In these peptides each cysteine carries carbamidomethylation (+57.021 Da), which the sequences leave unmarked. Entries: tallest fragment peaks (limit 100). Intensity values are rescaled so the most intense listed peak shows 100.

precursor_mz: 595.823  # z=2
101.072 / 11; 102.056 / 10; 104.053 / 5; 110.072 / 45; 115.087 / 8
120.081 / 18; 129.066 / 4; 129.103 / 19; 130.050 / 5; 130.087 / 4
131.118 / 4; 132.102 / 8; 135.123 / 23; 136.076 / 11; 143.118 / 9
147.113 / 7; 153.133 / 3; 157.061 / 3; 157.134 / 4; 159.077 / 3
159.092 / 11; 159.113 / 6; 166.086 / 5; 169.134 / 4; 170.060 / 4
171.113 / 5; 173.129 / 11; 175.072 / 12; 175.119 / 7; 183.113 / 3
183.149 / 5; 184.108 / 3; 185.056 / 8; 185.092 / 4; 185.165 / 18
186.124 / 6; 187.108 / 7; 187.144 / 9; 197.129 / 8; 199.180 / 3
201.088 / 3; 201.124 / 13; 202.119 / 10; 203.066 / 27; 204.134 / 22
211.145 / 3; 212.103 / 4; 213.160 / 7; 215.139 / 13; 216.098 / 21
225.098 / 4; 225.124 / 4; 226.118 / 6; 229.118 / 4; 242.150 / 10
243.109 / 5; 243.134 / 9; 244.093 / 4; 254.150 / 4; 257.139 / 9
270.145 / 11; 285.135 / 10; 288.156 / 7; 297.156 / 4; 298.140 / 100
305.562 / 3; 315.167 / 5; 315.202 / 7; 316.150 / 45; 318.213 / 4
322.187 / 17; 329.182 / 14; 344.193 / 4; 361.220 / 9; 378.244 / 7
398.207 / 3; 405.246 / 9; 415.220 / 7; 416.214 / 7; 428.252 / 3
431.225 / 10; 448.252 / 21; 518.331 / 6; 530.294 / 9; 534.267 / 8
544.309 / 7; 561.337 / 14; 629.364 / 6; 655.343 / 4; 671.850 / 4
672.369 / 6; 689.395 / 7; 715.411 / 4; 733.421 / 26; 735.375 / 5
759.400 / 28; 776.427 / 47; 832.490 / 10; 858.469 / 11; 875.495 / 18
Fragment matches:
147.113	y1 +K
204.134	y2 +G
361.220	y3 +R[Deamidated]
448.252	y4 +S
561.337	y5 +L
689.395	y6 +Q
776.427	y7 +S
875.495	y8 +V
203.066	b2 +DS
316.150	b3 +L
415.220	b4 +V
129.103	y1-H2O
130.087	y1-NH3
186.124	y2-H2O
187.108	y2-NH3
344.193	y3-NH3
431.225	y4-NH3
544.309	y5-NH3
672.369	y6-NH3
759.400	y7-NH3
858.469	y8-NH3
185.056	b2-H2O
298.140	b3-H2O
175.072	a2
288.156	a3
173.129	internal SL-CO
183.113	internal SL-H2O
185.165	internal LV-CO
201.124	internal SL
213.160	internal LV
216.098	internal SQ
242.150	internal QL
297.156	internal VSQ-H2O
315.167	internal VSQ
329.182	internal SQL
416.214	internal SQLS
428.252	internal LVSQ
101.072	immonium Q
Interpretation: DSLVSQLSR[Deamidated]GK, 90%
Chemical formula: C49H87N15O19 | Calculated monoisotopic mass: 1189.6303 Da | Bond coverage: 9 of 10 | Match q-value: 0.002 | Protein: Myosin-1 (Myh1, Q5SX40) | Protein positions: 1302-1312 | Protein's organism: Mus musculus | Measured neutral mass: 1189.631 Da | Order not fixed by the main ion series: D1-S2

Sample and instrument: Organism: Mus musculus. The sample: treatment: pulsed SILAC heavy lysine diet. Protease: trypsin. Fragmentation used: HCD.